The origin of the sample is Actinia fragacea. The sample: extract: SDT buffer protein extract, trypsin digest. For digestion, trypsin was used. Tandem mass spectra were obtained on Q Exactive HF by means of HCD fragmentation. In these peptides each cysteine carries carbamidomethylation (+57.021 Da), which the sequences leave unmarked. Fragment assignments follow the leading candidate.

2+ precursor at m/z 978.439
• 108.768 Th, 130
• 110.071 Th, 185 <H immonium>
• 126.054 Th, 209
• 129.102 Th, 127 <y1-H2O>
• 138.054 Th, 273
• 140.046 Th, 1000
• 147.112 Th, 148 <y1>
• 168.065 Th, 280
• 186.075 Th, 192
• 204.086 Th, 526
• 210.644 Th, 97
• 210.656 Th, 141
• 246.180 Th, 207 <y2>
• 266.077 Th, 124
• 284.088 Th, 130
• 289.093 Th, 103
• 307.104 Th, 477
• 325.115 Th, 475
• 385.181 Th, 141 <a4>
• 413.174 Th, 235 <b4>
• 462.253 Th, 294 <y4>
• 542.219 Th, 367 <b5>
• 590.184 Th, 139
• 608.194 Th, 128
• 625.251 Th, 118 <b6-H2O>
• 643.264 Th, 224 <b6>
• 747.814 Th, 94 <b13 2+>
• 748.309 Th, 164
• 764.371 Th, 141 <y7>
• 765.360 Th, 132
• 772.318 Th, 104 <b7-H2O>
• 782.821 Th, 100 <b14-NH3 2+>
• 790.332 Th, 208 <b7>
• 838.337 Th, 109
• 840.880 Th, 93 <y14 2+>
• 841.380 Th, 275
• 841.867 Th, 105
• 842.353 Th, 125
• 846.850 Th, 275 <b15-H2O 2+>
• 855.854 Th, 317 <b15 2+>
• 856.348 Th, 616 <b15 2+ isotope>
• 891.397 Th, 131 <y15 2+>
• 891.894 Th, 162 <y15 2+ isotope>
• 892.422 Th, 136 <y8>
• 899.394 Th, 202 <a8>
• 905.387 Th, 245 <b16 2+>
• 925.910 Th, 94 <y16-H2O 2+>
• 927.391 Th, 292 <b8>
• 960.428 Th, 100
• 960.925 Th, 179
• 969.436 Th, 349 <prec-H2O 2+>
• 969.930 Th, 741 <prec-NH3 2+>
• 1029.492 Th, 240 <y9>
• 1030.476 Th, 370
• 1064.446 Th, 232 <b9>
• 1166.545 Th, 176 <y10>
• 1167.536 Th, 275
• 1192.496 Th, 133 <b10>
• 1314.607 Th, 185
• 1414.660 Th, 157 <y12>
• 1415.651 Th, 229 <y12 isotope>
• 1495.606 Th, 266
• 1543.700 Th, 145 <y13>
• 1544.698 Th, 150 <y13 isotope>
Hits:
  SSTHETFHHQTSNSEVK | 0.99
Modified residues: none
Chemical formula: C81H122N26O31
Theoretical neutral mass: 1954.8769 Da
Intensity explained: 54%
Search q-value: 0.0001
Neutral mass: 1954.863 Da
Peptide ends: one end was not made by the enzyme